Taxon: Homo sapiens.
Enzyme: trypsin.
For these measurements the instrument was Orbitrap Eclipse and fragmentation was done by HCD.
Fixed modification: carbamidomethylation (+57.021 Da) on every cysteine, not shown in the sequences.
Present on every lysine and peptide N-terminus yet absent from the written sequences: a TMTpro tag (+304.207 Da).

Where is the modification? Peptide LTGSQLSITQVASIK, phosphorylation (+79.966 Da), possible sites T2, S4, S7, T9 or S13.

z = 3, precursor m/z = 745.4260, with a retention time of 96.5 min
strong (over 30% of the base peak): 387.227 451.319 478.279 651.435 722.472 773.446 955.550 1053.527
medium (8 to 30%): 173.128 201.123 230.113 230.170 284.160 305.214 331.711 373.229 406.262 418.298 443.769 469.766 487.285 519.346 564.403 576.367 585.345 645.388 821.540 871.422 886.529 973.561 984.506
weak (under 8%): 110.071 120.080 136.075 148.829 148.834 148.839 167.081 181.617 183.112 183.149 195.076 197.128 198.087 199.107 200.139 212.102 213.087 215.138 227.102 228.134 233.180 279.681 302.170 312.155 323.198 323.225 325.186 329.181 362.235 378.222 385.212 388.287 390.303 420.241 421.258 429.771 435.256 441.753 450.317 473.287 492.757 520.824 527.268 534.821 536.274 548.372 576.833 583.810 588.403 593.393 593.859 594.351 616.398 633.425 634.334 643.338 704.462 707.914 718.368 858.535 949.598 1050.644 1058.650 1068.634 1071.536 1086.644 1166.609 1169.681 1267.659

The evidence from b2 at 519.346 and b3 at 576.367 fits S4 and not T2. Compatible with b5 at 871.422 and b6 at 984.506: S4. Not compatible: S7. The ion evidence from b5 at 871.422, b6 at 984.506 and y7 at 1050.644 matches a modified S4 and not a modification on T9. The modification lies on S4, hence LTGS(ph)QLSITQVASIK.

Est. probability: 0.99
Assigned peaks:
173.128	int. LS-28
183.112	int. LS-18
197.128	int. IT-18
200.139	int. QV-28
201.123	int. LS
212.102	int. TQ-18
215.138	int. IT
228.134	int. QV
230.113	int. TQ
284.160	int. SIT-18
302.170	int. SIT
305.214	intact tag
329.181	int. QLS
390.303	a1
418.298	b1
451.319	y1
519.346	b2
548.372	a3
564.403	y2
576.367	b3
633.425	y3-18
645.388	b4-98
651.435	y3
704.462	y4-18
722.472	y4
773.446	b5-98
821.540	y5
871.422	b5
886.529	b6-98
949.598	y6
973.561	b7-98
984.506	b6
1050.644	y7
1053.527	b7-18
1071.536	b7
1086.644	b8-98
1166.609	b8-18
1267.659	b9-18